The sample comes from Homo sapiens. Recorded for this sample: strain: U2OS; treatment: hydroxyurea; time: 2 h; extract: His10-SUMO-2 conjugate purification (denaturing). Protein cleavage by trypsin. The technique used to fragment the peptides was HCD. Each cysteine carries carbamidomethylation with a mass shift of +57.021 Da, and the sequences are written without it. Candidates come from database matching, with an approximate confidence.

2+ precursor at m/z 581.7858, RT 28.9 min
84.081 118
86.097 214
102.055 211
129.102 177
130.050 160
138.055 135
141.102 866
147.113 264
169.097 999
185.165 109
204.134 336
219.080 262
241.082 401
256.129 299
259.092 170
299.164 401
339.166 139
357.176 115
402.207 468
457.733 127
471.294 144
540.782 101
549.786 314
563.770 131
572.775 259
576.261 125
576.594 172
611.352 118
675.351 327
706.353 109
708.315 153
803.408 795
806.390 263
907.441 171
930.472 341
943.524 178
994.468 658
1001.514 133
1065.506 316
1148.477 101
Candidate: PASTMGM[+15.9949]GPLGK
Reliability: 0.98
Runners-up: none close
PTMs: oxidation on M7
Monoisotopic mass: 1161.5522 Da
Share of listed intensity explained: 60%
Bonds covered: 8 of 11
Source protein: Treacle protein (TCOF1, Q13428)
Protein's organism: Homo sapiens
Order taken from the database: G6-M7, G8-L10
Marked peaks: y1 at 147.113 | y2 at 204.134 | y5 at 471.294 | y7 at 675.351 | y8 at 806.390 | y9 at 907.441 | y10 at 994.468 | y11 at 1065.506 | b2 at 169.097 | b3 at 256.129 | b4 at 357.176 | y1-H2O at 129.102 | y7-CH4SO at 611.352 | y10-CH4SO at 930.472 | y11-CH4SO at 1001.514 | b4-H2O at 339.166 | a2 at 141.102 | parent-CH4SO^2 at 549.786 | parent-H2O^2 at 572.775 | immonium K-NH3 at 84.081 | immonium L/I at 86.097